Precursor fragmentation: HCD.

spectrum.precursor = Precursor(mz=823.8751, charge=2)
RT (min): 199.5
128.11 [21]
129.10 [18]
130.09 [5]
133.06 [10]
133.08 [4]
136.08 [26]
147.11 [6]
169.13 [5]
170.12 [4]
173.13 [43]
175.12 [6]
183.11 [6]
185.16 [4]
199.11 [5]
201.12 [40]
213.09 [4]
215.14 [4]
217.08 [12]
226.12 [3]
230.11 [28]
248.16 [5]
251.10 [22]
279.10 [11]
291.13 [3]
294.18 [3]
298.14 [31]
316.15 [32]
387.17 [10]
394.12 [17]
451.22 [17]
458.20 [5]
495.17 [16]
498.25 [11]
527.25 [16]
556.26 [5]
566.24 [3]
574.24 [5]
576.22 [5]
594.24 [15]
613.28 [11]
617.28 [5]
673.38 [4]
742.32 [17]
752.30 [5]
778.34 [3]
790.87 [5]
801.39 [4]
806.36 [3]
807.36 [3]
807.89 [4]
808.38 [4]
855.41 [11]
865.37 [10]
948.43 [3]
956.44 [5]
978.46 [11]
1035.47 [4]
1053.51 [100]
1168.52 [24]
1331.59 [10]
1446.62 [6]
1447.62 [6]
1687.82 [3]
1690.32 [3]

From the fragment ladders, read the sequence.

The precursor at m/z 823.8751 with charge 2+ has a neutral mass of 1645.736 Da.

y ions, from the C-terminus, starting at water plus a proton (19.018):
y1 147.11: +128.09 = K
y2 248.16: +101.05 = T
y4 498.25: +250.09 = maybe S + Y; order not shown
y5 613.28: +115.03 = D
y6 742.32: +129.04 = E
y7 855.41: +113.09 = L/I
y8 956.44: +101.03 = T
y9 1053.51: +97.07 = P
y10 1168.52: +115.01 = D
y11 1331.59: +163.07 = Y
y12 1446.62: +115.03 = D
Subtract the last y ion from the whole peptide (MH+): 200.12 = maybe L/I + S, or T + V; order not shown

The b-ion series, read from the N-terminus, with a start of 1.007 (one proton):
b2 201.12: +200.11 = maybe L/I + S, or T + V; order not shown
b3 316.15: +115.03 = D
b5 594.24: +278.09 = maybe D + Y, or F + M, or M + M(+15.99); order not shown

What the steps support is {200.11}DYDPTLED{250.09}TK; they leave the rest open. L = Leu or Ile.

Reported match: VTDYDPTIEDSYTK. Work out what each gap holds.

VT weighs 200.116, for the gap of 200.11.
SY weighs 250.095, for the gap of 250.09.
Calculated mass 1645.736 Da; observed 1645.736 Da.

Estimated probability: 0.99
Annotation:
ion	m/z
y(1)	147.11
y(2)	248.16
y(4)	498.25
y(5)	613.28
y(6)	742.32
y(7)	855.41
y(8)	956.44
y(9)	1053.51
y(9)^2+	527.25
y(10)	1168.52
y(11)	1331.59
y(12)	1446.62
b(2)	201.12
b(3)	316.15
b(5)	594.24
y(1)-H2O	129.10
y(1)-NH3	130.09
b(2)-H2O	183.11
b(3)-H2O	298.14
b(5)-H2O	576.22
a(2)	173.13
a(5)	566.24
int PT	199.11
int DP	213.09
int TI	215.14
int TD	217.08
int SY	251.10
int DY	279.10
int DYD	394.12
int TDYD	495.17
int PTIED	556.26
imm(Y)	136.08
y(12) isotope	1447.62